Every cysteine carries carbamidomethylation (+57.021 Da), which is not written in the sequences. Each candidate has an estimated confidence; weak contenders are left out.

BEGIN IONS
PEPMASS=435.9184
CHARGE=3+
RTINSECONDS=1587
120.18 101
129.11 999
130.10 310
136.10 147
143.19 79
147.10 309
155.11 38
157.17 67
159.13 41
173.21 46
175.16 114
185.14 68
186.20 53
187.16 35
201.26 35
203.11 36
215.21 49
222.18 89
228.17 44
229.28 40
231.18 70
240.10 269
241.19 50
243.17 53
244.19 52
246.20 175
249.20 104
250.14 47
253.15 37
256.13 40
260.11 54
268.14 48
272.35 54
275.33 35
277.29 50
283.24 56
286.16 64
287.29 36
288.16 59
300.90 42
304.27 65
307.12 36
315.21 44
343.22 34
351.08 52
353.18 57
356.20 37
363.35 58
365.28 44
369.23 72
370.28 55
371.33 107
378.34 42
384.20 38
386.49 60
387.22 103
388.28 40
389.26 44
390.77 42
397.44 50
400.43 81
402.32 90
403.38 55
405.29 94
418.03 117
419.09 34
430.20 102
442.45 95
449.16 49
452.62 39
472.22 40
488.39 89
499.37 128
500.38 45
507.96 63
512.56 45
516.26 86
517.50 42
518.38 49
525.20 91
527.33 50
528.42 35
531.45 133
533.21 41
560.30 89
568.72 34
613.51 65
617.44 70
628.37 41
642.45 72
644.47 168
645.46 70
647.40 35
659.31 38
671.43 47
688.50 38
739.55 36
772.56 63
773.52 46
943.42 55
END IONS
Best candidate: EKFEKLEGVVK 99%
PTMs: none; Monoisotopic mass: 1304.7340 Da; Error: -0.5 ppm; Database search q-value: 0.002; Observed mass: 1304.733 Da; Order taken from the database: E1-K2, G8-V9
Explained peaks: y(1)-H2O+ (129.11), y(1)+ (147.10), b(2)-H2O+ (240.10), y(2)+ (246.20), y(6)+ (644.47), y(5)+ (531.45), p-H2O+++ (430.20), Imm-F (120.18), y(8)-H2O++ (442.45), b(3)+ (405.29), y(9)++ (525.20), y(4)+ (402.32), b(4)-H2O+ (516.26), y(6)+ 13C (645.46), y(7)+ (772.56)

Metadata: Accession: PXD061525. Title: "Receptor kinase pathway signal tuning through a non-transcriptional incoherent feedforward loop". Sampled organism(s): Arabidopsis thaliana. Recorded for this sample: treatment: mock; material: seedlings; time: 2 h treatment; extract: anti-GFP immunoprecipitate, MAKR5 gel band 60-100 kDa. Digestion: trypsin. Recorded on Orbitrap Fusion. Low-resolution MS/MS; allow 0.5 m/z on fragment masses.